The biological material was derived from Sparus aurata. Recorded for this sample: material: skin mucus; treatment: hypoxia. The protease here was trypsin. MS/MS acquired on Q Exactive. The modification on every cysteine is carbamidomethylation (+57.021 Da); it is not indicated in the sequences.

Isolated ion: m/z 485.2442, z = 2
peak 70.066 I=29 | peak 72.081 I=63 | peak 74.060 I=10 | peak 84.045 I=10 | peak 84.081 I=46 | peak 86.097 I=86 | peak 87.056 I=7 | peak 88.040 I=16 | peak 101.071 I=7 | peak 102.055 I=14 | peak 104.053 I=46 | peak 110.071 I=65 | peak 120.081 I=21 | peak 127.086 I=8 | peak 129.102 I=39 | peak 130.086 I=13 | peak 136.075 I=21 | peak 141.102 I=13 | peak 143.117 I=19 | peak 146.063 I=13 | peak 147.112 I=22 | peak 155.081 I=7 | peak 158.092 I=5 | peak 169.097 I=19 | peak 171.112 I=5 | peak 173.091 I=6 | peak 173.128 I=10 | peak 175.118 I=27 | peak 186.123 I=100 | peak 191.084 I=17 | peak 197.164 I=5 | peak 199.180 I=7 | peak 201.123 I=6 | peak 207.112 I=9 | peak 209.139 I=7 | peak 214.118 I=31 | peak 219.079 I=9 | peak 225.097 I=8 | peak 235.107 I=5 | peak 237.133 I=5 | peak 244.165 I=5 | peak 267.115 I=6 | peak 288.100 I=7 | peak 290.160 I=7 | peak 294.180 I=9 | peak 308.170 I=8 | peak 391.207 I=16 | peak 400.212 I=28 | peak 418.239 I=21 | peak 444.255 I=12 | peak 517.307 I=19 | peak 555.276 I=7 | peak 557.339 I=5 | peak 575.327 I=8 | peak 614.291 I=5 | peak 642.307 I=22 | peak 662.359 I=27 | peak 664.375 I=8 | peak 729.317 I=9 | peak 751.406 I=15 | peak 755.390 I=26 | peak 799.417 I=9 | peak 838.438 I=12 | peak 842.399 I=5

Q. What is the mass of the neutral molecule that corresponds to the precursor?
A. 968.474 Da [(m/z − 1.00728) × 2].

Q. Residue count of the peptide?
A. 9 residues long.

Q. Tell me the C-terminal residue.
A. R = arginine.

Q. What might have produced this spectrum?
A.
  MSSFVATAR [0.99]

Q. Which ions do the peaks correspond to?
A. imm. V = 72.081, imm. T = 74.060, imm. M = 104.053, imm. F = 120.081, y1-NH3+ = 158.092, y1+ = 175.118, a2+ = 191.084, b2+ = 219.079, b3-H2O+ = 288.100, y4+ = 418.239, y5+ = 517.307, y6+ = 664.375, y7+ = 751.406, y8+ = 838.438
Further peaks fit a co-eluting peptide: AVHSWLTR, 2+, precursor 485.27. Ions: b2+ = 171.112, b3+ = 308.170, y4+ = 575.327, y5+ = 662.359, y6+ = 799.417